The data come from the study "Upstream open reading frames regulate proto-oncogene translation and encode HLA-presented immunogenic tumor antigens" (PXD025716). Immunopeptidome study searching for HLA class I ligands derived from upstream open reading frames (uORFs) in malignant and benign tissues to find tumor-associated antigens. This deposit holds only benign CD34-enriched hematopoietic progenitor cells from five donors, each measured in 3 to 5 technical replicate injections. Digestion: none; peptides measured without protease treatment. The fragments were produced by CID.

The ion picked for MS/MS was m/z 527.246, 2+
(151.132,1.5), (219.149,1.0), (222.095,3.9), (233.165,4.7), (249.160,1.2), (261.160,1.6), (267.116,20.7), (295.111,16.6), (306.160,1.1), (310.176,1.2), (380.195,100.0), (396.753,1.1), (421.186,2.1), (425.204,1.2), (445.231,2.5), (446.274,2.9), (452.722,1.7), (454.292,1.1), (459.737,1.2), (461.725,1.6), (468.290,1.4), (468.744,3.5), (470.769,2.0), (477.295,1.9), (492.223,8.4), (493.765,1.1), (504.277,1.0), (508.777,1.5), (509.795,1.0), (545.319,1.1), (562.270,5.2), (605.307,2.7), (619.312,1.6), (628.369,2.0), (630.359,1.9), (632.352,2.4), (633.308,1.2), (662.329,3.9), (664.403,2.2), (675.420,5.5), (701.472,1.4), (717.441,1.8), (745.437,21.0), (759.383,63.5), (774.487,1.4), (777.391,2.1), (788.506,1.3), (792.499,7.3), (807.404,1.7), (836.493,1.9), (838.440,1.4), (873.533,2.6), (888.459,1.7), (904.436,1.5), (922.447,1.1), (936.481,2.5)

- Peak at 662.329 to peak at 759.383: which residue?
  gap=97.054; residue=proline (P); residue mass=97.053

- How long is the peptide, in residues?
  9 amino acid residues.

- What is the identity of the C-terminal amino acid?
  Methionine, i.e. M.

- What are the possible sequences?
  * MYPGIADRM (confidence 0.99)

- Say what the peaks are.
  - 306.16: y2
- 421.19: y3
- 492.22: y4
- 605.31: y5
- 662.33: y6
- 759.38: y7
- 380.20: y7^2
- 922.45: y8
- 461.73: y8^2
- 295.11: b2
- 562.27: b5
- 633.31: b6
- 904.44: b8
- 452.72: b8^2
- 267.12: a2

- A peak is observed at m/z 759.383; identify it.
  It is y7 at m/z 759.383: the last 7 residues (PGIADRM), charge 1+.